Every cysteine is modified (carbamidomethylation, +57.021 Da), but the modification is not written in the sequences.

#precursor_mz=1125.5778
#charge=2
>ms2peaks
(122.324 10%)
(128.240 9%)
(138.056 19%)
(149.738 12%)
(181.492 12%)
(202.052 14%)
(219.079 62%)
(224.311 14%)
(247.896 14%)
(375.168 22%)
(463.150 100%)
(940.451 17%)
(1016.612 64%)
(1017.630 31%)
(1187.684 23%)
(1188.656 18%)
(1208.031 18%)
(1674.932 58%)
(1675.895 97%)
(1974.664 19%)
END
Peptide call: AM[Oxidation]EDIPNYLGNPINAFTLIK - fairly high, 90%
Backbone bonds with an ion: 5 of 19
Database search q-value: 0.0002
Observed mass: 2249.141 Da
Stretches of unproven order: A1-M2, E3-D4, P6-L9, G10-N11, P12-K20
Ion assignments:
  1016.612 y9
  1187.684 y11
  1674.932 y15
  219.079 b2
  463.150 b4
  375.168 int(PNY)

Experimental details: Species listed for the study: Spodoptera frugiperda and Trichoplusia ni. Sample conditions: strain: High Five; material: cells; extract: tryptic peptides, high pH reversed-phase prefractionated; method: MaxQuant Andromeda peak list, HCD FTMS. Peptides were produced with trypsin as the protease. Peaks come from MaxQuant's processed lists, in which most multiply charged fragments are given as 1+.